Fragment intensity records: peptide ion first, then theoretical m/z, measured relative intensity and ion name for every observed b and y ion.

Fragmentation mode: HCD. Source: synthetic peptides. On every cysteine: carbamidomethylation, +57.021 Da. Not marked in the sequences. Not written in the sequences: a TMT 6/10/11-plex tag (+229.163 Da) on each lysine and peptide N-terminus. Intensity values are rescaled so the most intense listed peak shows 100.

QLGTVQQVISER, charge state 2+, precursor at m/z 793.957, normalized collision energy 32
175.119 | 54 "y1"
304.162 | 6 "y2"
358.229 | 100 "b1"
391.194 | 16 "y3"
471.313 | 43 "b2"
504.278 | 11 "y4"
528.334 | 17 "b3"
603.346 | 9 "y5"
629.382 | 29 "b4"
728.450 | 37 "b5"
731.405 | 10 "y6"
856.509 | 26 "b6"
859.463 | 17 "y7"
958.532 | 13 "y8"
984.568 | 29 "b7"
1059.579 | 11 "y9"
1083.636 | 24 "b8"
1116.601 | 60 "y10"
1196.720 | 16 "b9"
1229.685 | 64 "y11"
1283.752 | 4 "b10"
1412.795 | 14 "b11"

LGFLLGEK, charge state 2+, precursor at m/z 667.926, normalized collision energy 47
343.254 | 54 "b1"
376.276 | 58 "y1"
400.276 | 92 "b2"
505.318 | 13 "y2"
547.344 | 100 "b3"
562.340 | 53 "y3"
660.428 | 46 "b4"
675.424 | 27 "y4"
773.512 | 12 "b5"
788.508 | 9 "y5"
830.534 | 7 "b6"
959.576 | 4 "b7"
992.598 | 6 "y7"

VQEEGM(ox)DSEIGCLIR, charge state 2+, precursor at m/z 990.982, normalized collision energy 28
175.119 | 48 "y1"
288.203 | 5 "y2"
329.239 | 68 "b1"
401.287 | 5 "y3"
457.297 | 34 "b2"
586.340 | 33 "b3"
618.339 | 15 "y5"
715.382 | 33 "b4"
731.423 | 37 "y6"
772.404 | 14 "b5"
860.466 | 7 "y7"
919.439 | 3 "b6"
947.498 | 100 "y8"
1034.466 | 12 "b7"
1062.525 | 13 "y9"
1250.541 | 11 "b9"
1266.582 | 7 "y11"
1363.625 | 3 "b10"
1420.646 | 3 "b11"
1524.667 | 3 "y13"
1652.725 | 4 "y14"

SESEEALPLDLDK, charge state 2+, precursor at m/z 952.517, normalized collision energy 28
317.202 | 7 "b1"
376.276 | 85 "y1"
446.245 | 15 "b2"
491.303 | 9 "y2"
533.277 | 6 "b3"
604.387 | 56 "y3"
662.319 | 16 "b4"
719.414 | 10 "y4"
791.362 | 24 "b5"
862.399 | 42 "b6"
929.551 | 100 "y6"
975.483 | 99 "b7"
1042.635 | 14 "y7"
1113.672 | 14 "y8"
1185.620 | 7 "b9"
1242.714 | 8 "y9"
1300.647 | 28 "b10"
1458.789 | 6 "y11"
1528.758 | 25 "b12"

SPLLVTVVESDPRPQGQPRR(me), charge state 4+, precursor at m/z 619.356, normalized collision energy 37
189.135 | 14 "y1"
317.202 | 7 "b1"
369.216 | 53 "y9³⁺"
426.744 | 3 "y7²⁺"
436.569 | 1 "y11³⁺"
479.583 | 1 "y12³⁺"
512.606 | 7 "y13³⁺"
527.339 | 31 "b3"
545.629 | 4 "y14³⁺"
553.320 | 100 "y9²⁺"
579.311 | 3 "y15³⁺"
640.423 | 45 "b4"
654.350 | 4 "y11²⁺"
718.871 | 12 "y12²⁺"
739.492 | 14 "b5"
768.406 | 18 "y13²⁺"
817.940 | 7 "y14²⁺"
840.539 | 10 "b6"
852.480 | 2 "y7"
868.464 | 11 "y15²⁺"
917.998 | 3 "y16²⁺"
939.608 | 2 "b7"
1369.778 | 3 "b11"

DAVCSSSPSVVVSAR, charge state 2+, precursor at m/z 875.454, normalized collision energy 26
175.119 | 30 "y1"
333.188 | 16 "y3"
345.197 | 71 "b1"
416.234 | 53 "b2"
432.257 | 10 "y4"
515.303 | 100 "b3"
531.325 | 15 "y5"
630.393 | 5 "y6"
675.333 | 33 "b4"
762.365 | 20 "b5"
814.478 | 44 "y8"
849.397 | 28 "b6"
901.510 | 29 "y9"
936.429 | 53 "b7"
988.542 | 30 "y10"
1075.574 | 40 "y11"
1120.514 | 9 "b9"
1219.583 | 16 "b10"
1235.605 | 97 "y12"
1318.651 | 21 "b11"
1334.673 | 35 "y13"
1405.710 | 59 "y14"
1417.719 | 17 "b12"
1575.789 | 14 "b14"

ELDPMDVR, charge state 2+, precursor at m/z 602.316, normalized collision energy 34
175.119 | 12 "y1"
274.187 | 100 "y2"
359.213 | 10 "b1"
472.297 | 6 "b2"
587.324 | 90 "b3"
617.308 | 65 "y5"
684.377 | 2 "b4"
732.334 | 1 "y6"
815.417 | 3 "b5"
845.419 | 2 "y7"
930.444 | 47 "b6"
1029.512 | 2 "b7"

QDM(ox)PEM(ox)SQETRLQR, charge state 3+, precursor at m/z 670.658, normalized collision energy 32
175.119 | 75 "y1"
337.209 | 75 "y5²⁺"
358.229 | 25 "b1"
473.256 | 100 "b2"
509.275 | 12 "y8²⁺"
582.793 | 38 "y9²⁺"
620.291 | 50 "b3"
695.841 | 25 "y11²⁺"
769.359 | 38 "y12²⁺"
846.386 | 25 "b5"
918.427 | 25 "b13²⁺"